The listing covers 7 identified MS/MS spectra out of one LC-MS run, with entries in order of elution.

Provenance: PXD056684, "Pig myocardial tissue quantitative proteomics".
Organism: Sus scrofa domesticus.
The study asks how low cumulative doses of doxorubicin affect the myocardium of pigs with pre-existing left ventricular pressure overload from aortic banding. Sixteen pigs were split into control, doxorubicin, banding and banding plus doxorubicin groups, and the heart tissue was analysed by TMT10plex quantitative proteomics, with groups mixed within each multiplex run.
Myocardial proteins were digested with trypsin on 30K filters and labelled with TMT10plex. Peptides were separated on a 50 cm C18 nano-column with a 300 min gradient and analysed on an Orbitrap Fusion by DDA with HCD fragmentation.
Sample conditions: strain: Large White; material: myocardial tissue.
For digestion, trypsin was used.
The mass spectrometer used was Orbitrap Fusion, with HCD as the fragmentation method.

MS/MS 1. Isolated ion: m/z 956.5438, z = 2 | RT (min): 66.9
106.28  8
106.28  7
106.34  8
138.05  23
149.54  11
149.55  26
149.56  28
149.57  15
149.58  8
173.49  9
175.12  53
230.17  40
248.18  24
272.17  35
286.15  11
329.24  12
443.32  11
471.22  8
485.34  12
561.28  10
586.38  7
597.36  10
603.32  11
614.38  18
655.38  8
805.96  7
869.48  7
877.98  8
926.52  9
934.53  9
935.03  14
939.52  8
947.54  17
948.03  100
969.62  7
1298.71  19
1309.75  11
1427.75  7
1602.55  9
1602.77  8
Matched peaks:
m/z 948.03: prec-NH3++
m/z 175.12: y1
m/z 230.17: whole tag
m/z 1298.71: y12
m/z 614.38: b3
m/z 947.54: prec-H2O++
m/z 329.24: b1
m/z 485.34: b2
m/z 603.32: y5
m/z 286.15: y2-NH3
m/z 1309.75: b10
m/z 597.36: b3-NH3
m/z 655.38: b10++
m/z 869.48: b14++
m/z 1427.75: y13
m/z 586.38: a3
Peptide matches: {"[TMT6plex]-VREPVISAVEQTAQR": "good, 90%"}
Formula: C79[13C]4H143N24[15N]O26 | Intensity explained: 52% | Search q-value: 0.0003

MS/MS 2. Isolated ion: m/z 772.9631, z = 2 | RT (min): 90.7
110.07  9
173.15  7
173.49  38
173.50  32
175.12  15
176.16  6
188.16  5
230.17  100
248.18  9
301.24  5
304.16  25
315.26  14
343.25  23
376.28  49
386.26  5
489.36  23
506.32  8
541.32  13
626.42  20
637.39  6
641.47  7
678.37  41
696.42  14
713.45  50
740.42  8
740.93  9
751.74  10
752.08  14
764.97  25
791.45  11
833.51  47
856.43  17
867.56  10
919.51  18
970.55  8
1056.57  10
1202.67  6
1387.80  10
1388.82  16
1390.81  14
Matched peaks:
m/z 230.17: whole tag
m/z 376.28: y1
m/z 678.37: b4
m/z 489.36: y2
m/z 343.25: b1
m/z 626.42: y3
m/z 919.51: b6
m/z 315.26: a1
m/z 791.45: b5
m/z 867.56: y5
m/z 1056.57: b7
m/z 110.07: imm(H)
m/z 506.32: b2
m/z 1202.67: y8
Peptide matches: {"[TMT6plex]-LYGDLQHLK[TMT6plex]": "firm, 99%"}
Formula: C66[13C]8H119N15[15N]2O18 | Intensity explained: 45% | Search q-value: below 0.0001

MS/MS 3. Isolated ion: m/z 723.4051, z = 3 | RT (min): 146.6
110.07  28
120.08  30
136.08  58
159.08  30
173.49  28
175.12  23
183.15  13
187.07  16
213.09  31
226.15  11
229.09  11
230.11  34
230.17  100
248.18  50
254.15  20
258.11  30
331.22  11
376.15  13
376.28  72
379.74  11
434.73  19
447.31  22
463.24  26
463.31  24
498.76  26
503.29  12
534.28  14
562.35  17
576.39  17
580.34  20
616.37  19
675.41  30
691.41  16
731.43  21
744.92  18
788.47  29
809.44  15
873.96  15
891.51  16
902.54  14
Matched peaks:
m/z 230.17: whole tag
m/z 376.28: y1
m/z 110.07: imm(H)
m/z 463.24: b6++
m/z 498.76: b7++
m/z 434.73: b5++
m/z 616.37: b3
m/z 562.35: y2
m/z 891.51: y5
m/z 534.28: b8++
m/z 503.29: b2
Peptide matches: {"[TMT6plex]-C[Carbamidomethyl]LIHDGAAPISLEWK[TMT6plex]": "firm, 99%"}
Formula: C93[13C]8H160N22[15N]2O26S | Intensity explained: 35% | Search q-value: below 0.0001

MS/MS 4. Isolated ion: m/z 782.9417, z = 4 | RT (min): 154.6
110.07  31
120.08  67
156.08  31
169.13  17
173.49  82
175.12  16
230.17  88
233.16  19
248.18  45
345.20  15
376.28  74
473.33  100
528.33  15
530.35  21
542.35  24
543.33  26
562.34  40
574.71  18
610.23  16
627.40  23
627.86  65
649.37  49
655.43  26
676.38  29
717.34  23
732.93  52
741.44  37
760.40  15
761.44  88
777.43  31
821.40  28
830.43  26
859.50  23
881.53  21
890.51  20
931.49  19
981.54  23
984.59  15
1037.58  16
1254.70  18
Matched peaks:
m/z 761.44: b11++
m/z 230.17: whole tag
m/z 376.28: y1
m/z 120.08: imm(F)
m/z 627.86: b8++
m/z 732.93: b10++
m/z 649.37: y4
m/z 562.34: y3
m/z 777.43: y5
m/z 676.38: b9++
m/z 859.50: b13++
m/z 981.54: b16-NH3++
m/z 890.51: y6
m/z 1254.70: b8
m/z 1037.58: y7
m/z 345.20: b1
m/z 760.40: y5-NH3
Peptide matches: {"[TMT6plex]-DK[TMT6plex]PAPGTEPLGPVSSSIFLQSGEK[TMT6plex]": "firm, 99%"}
Formula: C132[13C]12H233N30[15N]3O43 | Intensity explained: 51% | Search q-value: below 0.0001

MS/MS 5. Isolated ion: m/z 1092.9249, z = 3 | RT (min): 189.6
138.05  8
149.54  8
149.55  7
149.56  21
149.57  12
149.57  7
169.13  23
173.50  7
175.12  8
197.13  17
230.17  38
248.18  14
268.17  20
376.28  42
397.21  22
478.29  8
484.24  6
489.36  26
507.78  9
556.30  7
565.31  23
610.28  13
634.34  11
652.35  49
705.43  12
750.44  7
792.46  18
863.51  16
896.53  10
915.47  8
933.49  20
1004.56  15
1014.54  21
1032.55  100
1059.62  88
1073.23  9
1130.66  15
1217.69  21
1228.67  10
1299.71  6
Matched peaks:
m/z 1032.55: b8
m/z 1059.62: y8
m/z 652.35: b4
m/z 376.28: y1
m/z 230.17: whole tag
m/z 489.36: y2
m/z 169.13: int. VP-CO
m/z 397.21: int. PVAE
m/z 1014.54: b8-H2O
m/z 1217.69: y10
m/z 268.17: int. PVA
m/z 933.49: b7
m/z 792.46: y5
m/z 197.13: int. VP
m/z 863.51: y6
m/z 1004.56: a8
m/z 1130.66: y9
m/z 705.43: y4
m/z 634.34: b4-H2O
m/z 1228.67: b10
m/z 915.47: b7-H2O
m/z 478.29: b2
m/z 484.24: int. PVAES
m/z 1299.71: b11
Peptide matches: {"[TMT6plex]-TFSSPPSVPVAESGSVTSLSAPVASSELK[TMT6plex]": "firm, 99%"}
Formula: C139[13C]8H240N32[15N]2O49 | Intensity explained: 78% | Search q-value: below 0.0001

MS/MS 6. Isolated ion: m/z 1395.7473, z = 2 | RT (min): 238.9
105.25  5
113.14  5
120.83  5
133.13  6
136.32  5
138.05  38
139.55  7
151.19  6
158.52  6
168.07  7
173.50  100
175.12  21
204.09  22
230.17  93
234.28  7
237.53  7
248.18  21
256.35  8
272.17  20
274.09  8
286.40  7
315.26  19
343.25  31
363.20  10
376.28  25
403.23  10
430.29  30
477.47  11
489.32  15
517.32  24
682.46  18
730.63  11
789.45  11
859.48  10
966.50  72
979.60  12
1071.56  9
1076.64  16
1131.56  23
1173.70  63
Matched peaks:
m/z 230.17: whole tag
m/z 1173.70: y11
m/z 343.25: b1
m/z 430.29: b2
m/z 517.32: b3
m/z 1131.56: b8
m/z 175.12: y1
m/z 272.17: y2
m/z 315.26: a1
m/z 682.46: y6
m/z 1076.64: y10
m/z 489.32: a3
m/z 979.60: y9
m/z 363.20: int. PPPA
Peptide matches: {"[TMT6plex]-LSSPSWEDGSTLQPPPAEALLLPR": "good, 90%"}
Formula: C123[13C]4H201N30[15N]O39 | Intensity explained: 48% | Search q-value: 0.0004

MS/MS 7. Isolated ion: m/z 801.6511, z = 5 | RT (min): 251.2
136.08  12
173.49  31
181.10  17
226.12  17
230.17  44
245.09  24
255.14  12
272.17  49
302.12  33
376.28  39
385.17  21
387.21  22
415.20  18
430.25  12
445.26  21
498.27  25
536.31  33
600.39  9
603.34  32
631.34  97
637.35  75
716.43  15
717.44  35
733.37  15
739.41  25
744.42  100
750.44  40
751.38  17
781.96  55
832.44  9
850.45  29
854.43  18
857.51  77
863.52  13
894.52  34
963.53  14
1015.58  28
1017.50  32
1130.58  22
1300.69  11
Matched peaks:
m/z 637.35: y3
m/z 781.96: b10++
m/z 230.17: whole tag
m/z 750.44: y4
m/z 376.28: y1
m/z 717.44: b9++
m/z 894.52: b12++
m/z 536.31: y2
m/z 850.45: b6
m/z 1015.58: b14++
m/z 739.41: y11++
m/z 385.17: int. PTAD
m/z 751.38: b5
m/z 733.37: b5-H2O
m/z 963.53: b7
m/z 863.52: y5
m/z 430.25: b2
m/z 832.44: b6-H2O
m/z 600.39: int. IK[TMT6plex]E
Peptide matches: {"[TMT6plex]-EAFSSVIIK[TMT6plex]EPQIEPTADLTGITNQLITC[Carbamidomethyl]K[TMT6plex]": "good, 90%"}
Formula: C170[13C]12H302N39[15N]3O55S | Intensity explained: 44% | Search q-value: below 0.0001
Probably co-isolated: [TMT6plex]-SAGWIIPM[Oxidation]GLLYDQLPEPR, 3+, precursor 801.10. Ions: y2 272.17, b3 445.26, y4 498.27, b4 631.34, b5 744.42, y7 854.43, b6 857.51, y8 1017.50, y9 1130.58, y11 1300.69